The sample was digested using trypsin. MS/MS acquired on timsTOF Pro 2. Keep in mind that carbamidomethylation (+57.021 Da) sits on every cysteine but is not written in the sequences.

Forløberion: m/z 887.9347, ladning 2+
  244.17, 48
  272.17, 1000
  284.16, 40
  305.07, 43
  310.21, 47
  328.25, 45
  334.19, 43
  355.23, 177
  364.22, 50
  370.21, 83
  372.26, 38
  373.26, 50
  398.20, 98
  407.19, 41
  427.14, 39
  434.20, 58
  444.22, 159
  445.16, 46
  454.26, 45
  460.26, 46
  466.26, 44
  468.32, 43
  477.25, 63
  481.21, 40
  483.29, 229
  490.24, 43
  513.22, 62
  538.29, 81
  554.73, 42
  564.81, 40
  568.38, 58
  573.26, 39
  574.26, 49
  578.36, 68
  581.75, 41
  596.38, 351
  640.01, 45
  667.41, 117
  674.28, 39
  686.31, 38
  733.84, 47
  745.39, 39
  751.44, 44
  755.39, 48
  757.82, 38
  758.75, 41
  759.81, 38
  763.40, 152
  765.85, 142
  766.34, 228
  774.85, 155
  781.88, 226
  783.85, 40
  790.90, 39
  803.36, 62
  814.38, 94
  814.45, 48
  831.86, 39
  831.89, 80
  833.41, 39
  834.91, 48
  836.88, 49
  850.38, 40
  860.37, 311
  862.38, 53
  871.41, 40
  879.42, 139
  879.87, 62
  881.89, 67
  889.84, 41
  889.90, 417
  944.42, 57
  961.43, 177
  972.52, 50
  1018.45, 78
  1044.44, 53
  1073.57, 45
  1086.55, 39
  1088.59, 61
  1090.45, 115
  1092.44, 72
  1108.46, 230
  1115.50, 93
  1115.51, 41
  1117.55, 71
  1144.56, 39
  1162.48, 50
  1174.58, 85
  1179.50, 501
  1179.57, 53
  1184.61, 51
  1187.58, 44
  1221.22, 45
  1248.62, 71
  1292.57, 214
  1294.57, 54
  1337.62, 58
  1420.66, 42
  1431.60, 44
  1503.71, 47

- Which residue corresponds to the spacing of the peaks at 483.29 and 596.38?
  The step is 113.09; leucine or isoleucine (L/I) has residue mass 113.08 and matches it.

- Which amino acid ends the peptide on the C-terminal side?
  Arginine (R).

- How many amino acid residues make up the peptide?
  It has 16 residues.

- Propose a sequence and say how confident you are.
  LLQQLAM(ox)TGTEEGDPR
Estimated confidence: 0.99

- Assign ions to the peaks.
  [(272.17, "y2"), (444.22, "y4"), (573.26, "y5"), (803.36, "y7"), (860.37, "y8"), (961.43, "y9"), (481.21, "y9^2"), (1108.46, "y10"), (554.73, "y10^2"), (1179.50, "y11"), (1292.57, "y12"), (1420.66, "y13"), (774.85, "y14^2"), (355.23, "b3"), (483.29, "b4"), (596.38, "b5"), (667.41, "b6"), (814.45, "b7"), (972.52, "b9"), (1073.57, "b10"), (1503.71, "b14"), (1090.45, "y10-18"), (1115.50, "y11-64"), (1162.48, "y11-17"), (581.75, "y11-17^2"), (765.85, "y14-18^2"), (766.34, "y14-17^2"), (466.26, "b4-17"), (578.36, "b5-18"), (1184.61, "b11-18"), (568.38, "a5"), (879.42, "precursor-17^2"), (370.21, "internal LQQ")]

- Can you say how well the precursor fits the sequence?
  Since the calculated m/z is 887.9356, the error works out to -1.1 ppm.

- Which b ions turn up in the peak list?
  b3, b4, b5, b6, b7, b9, b10 and b14.

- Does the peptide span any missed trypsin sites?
  None.

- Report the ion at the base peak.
  The identity of the m/z 272.17 peak is y2: the last 2 residues (PR), charge 1+.